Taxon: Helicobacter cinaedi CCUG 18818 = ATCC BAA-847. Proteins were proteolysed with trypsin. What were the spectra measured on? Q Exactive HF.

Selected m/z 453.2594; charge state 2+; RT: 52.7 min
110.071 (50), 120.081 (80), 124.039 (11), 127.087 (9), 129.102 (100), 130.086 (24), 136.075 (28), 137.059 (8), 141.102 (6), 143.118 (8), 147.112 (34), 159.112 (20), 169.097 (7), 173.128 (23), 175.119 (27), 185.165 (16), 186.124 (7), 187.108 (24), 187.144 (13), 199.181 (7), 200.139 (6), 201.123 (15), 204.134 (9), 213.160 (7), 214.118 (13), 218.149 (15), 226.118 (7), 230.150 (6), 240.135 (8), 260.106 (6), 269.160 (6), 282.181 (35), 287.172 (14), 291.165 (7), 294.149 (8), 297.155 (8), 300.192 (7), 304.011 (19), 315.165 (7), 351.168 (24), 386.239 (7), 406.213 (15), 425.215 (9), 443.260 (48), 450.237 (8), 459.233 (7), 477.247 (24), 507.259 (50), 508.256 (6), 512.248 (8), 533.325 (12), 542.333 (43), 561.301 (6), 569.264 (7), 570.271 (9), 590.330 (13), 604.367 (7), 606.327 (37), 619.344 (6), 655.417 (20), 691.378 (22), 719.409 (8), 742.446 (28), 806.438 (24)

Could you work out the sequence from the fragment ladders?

With a charge of 2+, the precursor at m/z 453.2594 amounts to 904.504 Da as a neutral molecule.

With water plus a proton (19.018) as the starting point, the y ladder from the C-terminus reads:
y1 147.112: +128.094 = K
y2 294.149: +147.037 = M(+15.99)
y3 351.168: +57.019 = G
y4 450.237: +99.069 = V
y5 507.259: +57.022 = G
y6 606.327: +99.068 = V
y7 719.409: +113.082 = L/I
y8 806.438: +87.029 = S
What remains between the final y ion and the whole peptide (MH+)? 99.07 = V

b series (read from the N-terminus; start 1.007, a proton):
b2 187.108: +186.101 = a gap that could be S + V
b3 300.192: +113.084 = L/I

The peptide in the match is VSIVGVGM(ox)K, at 904.505 Da by calculation. The mass differences alone cannot distinguish L from I.

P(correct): 99%
Fragment assignments:
147.112  y(1) +K
294.149  y(2) +M(ox)
351.168  y(3) +G
450.237  y(4) +V
507.259  y(5) +G
606.327  y(6) +V
719.409  y(7) +I
806.438  y(8) +S
187.108  b(2) +VS
300.192  b(3) +I
129.102  y(1)-H2O
130.086  y(1)-NH3
230.150  y(2)-CH4SO
287.172  y(3)-CH4SO
386.239  y(4)-CH4SO
443.260  y(5)-CH4SO
742.446  y(8)-CH4SO
169.097  b(2)-H2O
282.181  b(3)-H2O
159.112  a(2)
214.118  internal GVG